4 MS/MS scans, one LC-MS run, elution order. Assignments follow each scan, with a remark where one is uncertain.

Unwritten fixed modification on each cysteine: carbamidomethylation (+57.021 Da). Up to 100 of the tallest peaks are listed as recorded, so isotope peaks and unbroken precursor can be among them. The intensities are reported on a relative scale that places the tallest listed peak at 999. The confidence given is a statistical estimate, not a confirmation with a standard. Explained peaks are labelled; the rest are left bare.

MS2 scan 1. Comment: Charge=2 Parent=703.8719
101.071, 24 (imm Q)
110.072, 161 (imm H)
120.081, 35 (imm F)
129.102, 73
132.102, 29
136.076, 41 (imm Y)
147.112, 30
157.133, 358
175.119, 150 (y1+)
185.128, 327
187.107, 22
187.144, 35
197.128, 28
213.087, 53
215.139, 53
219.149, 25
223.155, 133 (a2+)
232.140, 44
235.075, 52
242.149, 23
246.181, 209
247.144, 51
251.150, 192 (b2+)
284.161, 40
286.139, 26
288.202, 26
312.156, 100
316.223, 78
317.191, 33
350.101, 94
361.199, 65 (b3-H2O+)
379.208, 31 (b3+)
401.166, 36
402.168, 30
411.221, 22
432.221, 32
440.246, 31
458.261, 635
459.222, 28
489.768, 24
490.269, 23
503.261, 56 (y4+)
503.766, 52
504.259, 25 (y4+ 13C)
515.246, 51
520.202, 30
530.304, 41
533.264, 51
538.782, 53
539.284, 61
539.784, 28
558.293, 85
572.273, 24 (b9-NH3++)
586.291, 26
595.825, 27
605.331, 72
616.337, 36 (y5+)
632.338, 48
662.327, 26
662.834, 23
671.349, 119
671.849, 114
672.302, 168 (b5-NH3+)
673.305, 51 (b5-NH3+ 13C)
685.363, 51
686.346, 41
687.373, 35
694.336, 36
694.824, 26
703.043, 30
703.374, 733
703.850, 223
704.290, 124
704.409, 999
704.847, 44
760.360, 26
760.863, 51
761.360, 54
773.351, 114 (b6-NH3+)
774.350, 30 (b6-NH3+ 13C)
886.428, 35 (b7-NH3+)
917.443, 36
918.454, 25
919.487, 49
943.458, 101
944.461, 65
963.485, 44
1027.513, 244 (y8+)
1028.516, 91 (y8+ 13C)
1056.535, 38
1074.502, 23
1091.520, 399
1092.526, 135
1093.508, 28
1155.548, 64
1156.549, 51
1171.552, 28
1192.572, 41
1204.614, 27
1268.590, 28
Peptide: HLQYFTLEQAR as its M+1 isotope, confident, 99%
Modifications: none
Theoretical neutral mass: 1404.7150 Da

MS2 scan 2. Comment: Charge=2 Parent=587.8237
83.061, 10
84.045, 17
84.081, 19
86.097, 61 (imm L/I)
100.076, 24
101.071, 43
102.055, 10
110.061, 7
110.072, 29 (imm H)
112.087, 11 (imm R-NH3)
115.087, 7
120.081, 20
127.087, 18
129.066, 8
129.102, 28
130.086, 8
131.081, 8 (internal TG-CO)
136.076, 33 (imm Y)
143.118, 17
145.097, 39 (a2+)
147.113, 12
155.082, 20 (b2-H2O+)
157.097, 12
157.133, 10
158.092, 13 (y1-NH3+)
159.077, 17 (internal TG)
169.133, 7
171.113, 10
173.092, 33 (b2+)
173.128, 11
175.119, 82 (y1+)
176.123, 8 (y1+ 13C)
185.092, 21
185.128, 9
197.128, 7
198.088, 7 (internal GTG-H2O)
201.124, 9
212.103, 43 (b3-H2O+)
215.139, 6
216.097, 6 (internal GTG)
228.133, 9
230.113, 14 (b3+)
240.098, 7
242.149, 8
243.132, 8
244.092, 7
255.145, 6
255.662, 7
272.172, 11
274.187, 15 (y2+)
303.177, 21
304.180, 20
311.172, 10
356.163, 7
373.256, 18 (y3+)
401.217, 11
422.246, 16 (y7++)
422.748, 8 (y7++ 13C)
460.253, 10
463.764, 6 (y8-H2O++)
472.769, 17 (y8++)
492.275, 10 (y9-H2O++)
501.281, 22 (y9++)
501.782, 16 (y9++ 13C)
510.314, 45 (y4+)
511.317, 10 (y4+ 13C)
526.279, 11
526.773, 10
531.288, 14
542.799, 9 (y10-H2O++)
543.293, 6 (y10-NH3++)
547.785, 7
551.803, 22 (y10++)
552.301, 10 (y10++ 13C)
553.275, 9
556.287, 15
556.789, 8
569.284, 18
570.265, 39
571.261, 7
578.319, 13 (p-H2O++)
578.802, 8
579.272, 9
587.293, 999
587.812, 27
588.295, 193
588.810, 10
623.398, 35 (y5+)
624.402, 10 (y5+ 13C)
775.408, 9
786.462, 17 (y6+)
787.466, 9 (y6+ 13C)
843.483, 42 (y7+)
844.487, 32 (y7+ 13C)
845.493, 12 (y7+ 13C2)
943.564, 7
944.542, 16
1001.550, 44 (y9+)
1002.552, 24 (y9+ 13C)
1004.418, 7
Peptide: ATGTGYLHVVR as its M+1 isotope, confident, 99%
Modifications: none
Theoretical neutral mass: 1172.6302 Da

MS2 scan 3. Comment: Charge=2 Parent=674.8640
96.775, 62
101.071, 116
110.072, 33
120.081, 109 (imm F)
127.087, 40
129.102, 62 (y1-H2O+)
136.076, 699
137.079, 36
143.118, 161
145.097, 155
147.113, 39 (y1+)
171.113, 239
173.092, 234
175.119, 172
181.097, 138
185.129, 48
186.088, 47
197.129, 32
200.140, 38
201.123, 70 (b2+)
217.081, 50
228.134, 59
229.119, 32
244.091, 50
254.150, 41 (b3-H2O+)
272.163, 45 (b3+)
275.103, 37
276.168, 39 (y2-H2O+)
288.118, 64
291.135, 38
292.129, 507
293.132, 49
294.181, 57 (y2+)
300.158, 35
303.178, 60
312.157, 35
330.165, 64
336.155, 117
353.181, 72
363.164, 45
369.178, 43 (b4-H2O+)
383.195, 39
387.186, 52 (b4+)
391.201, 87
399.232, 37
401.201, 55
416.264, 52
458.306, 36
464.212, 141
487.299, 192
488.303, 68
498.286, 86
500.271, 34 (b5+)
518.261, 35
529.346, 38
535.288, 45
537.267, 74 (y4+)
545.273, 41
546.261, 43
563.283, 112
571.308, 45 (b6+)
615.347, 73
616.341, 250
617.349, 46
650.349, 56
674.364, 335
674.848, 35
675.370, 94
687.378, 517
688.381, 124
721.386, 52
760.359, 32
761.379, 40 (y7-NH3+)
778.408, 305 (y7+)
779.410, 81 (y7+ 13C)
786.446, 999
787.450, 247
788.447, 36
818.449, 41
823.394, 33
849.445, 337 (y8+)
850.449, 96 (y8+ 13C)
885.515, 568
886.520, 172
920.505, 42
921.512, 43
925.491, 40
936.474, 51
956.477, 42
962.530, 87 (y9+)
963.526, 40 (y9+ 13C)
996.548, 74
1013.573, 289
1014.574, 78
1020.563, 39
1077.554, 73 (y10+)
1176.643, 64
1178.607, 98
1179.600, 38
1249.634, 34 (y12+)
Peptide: VTADLAAAVNEFK, confident, 99%
Modifications: none
Theoretical neutral mass: 1347.7034 Da
Mass error: +7.4 ppm
Specificity: one end was not made by the enzyme

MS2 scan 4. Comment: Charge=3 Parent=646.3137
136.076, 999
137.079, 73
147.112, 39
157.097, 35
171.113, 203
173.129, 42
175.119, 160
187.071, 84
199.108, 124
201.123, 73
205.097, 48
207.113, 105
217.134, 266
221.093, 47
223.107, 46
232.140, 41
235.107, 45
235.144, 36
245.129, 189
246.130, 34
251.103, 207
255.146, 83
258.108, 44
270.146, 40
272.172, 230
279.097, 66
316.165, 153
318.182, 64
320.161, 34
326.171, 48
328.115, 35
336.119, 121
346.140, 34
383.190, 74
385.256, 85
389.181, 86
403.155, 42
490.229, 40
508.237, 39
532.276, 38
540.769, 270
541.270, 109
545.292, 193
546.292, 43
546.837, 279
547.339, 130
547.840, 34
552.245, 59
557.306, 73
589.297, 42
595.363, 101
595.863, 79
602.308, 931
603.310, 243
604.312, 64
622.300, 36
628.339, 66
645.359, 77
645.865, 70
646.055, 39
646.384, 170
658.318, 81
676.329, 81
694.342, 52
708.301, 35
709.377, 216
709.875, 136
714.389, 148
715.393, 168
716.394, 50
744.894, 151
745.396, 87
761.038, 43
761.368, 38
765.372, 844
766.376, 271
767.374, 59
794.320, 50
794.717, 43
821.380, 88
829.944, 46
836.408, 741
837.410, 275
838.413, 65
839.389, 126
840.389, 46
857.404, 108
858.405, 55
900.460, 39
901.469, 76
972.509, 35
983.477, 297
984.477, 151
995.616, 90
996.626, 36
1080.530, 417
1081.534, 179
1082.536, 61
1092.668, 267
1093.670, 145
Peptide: unknown

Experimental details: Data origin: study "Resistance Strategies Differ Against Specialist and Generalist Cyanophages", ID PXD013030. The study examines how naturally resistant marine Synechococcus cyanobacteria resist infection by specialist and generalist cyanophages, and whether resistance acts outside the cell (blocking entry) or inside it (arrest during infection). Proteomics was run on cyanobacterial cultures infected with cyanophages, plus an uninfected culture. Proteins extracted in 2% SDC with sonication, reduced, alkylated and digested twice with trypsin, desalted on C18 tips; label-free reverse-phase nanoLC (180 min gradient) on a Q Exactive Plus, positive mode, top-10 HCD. Sample details: organism: Synechococcus; treatment: cyanophage infection. Enzymatic digestion was performed using trypsin. Fragmentation by HCD.